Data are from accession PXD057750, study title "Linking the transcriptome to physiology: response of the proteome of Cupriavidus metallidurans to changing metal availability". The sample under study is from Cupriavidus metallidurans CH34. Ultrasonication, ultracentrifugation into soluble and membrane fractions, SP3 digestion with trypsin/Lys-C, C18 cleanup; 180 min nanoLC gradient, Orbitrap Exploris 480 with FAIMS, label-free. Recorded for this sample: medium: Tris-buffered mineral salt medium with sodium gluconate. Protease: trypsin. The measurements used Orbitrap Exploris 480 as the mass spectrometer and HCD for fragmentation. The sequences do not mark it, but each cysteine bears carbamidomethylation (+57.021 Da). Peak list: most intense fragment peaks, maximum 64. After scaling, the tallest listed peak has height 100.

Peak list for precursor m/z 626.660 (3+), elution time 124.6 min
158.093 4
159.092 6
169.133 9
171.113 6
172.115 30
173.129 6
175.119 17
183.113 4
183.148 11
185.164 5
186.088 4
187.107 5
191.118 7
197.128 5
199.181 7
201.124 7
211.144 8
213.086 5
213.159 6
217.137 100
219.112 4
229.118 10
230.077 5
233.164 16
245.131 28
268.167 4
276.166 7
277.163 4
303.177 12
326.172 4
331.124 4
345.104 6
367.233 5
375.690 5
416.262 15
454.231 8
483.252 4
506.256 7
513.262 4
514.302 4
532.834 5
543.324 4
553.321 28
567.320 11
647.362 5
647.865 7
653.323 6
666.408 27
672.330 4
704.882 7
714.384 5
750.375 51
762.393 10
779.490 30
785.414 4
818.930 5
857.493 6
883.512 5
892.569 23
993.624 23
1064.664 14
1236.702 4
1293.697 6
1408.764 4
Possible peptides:
1) PVEGAIFAETIPFTETR 0.99
Calculated monoisotopic mass: 1876.9571 Da
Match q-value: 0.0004
From protein: Soluble lytic murein transglycosylase (Rmet_0176, Q1LS14)
Location: 597-613
Neutral mass: 1876.958 Da
Order not shown by the fragments: P1-V2, G4-A5, E9-I11, T14-E15
Matched peaks: 158.093 is y(1)-17; 169.133 is a(2); 175.119 is y(1); 197.128 is b(2); 276.166 is y(2); 326.172 is b(3); 375.690 is y(6)^2; 454.231 is b(5); 506.256 is y(4); 567.320 is b(6); 653.323 is y(5); 714.384 is b(7); 750.375 is y(6); 785.414 is b(8)